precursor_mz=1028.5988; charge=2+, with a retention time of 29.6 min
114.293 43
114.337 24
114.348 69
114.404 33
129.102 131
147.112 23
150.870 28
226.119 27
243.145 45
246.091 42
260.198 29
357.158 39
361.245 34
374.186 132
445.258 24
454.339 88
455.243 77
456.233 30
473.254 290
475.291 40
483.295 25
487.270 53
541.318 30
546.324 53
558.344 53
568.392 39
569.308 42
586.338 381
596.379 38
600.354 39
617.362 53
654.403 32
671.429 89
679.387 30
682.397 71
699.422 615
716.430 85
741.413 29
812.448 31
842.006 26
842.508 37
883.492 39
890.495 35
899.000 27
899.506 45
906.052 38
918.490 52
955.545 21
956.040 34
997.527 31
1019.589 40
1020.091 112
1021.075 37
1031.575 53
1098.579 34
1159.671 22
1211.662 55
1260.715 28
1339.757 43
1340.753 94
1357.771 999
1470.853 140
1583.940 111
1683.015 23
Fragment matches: 1357.77 (y13), 699.42 (b6), 586.34 (b5), 473.25 (b4), 1470.85 (y14), 374.19 (b3), 129.10 (y1-H2O), 1020.09 (p-NH3²⁺), 1583.94 (y15), 1340.75 (b12), 671.43 (a6), 454.34 (internal-KVLI), 716.43 (y7), 455.24 (b4-H2O), 682.40 (b6-NH3), 1031.58 (y10), 558.34 (a5), 546.32 (y5), 617.36 (y6), 918.49 (y9), 243.15 (internal-NK), 899.51 (b17²⁺ M+1), 1339.76 (y13-H2O), 246.09 (b2), 569.31 (b5-NH3), 475.29 (y4), 1019.59 (p-H2O²⁺), 357.16 (b3-NH3), 906.05 (y17²⁺), 842.51 (y16²⁺ M+1), 890.50 (b17-NH3²⁺), 361.25 (y3), 956.04 (b18²⁺ M+1), 679.39 (y13²⁺), 456.23 (b4-NH3), 260.20 (y2), 1260.72 (y12), 899.00 (b17²⁺), 842.01 (y16²⁺), 445.26 (a4), 1683.02 (y16), 147.11 (y1), 1159.67 (y11), 955.55 (b18²⁺)
Candidate: MNKVLIPTKLSDVAANTLK
Estimated confidence: 99%
Calculated monoisotopic mass: 2055.1762 Da
Backbone bonds with an ion: 16 of 18
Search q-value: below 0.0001
From protein: D-3-phosphoglycerate dehydrogenase (Amuc_0705, B2UQ07)
Location: 1-19
Protein's organism: Akkermansia muciniphila
Stretches of unproven order: M1-N2, S11-D12

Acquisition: Source species: Akkermansia muciniphila ATCC BAA-835. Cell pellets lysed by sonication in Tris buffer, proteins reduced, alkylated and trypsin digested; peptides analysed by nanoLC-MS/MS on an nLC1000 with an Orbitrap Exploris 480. Sample details: strain: MucT (ATCC BAA-835); material: cells; medium: basal medium; treatment: vehicle control; time: 21 h. Proteolysis was carried out with trypsin. Precursors were fragmented using HCD; instrument: Orbitrap Exploris 480.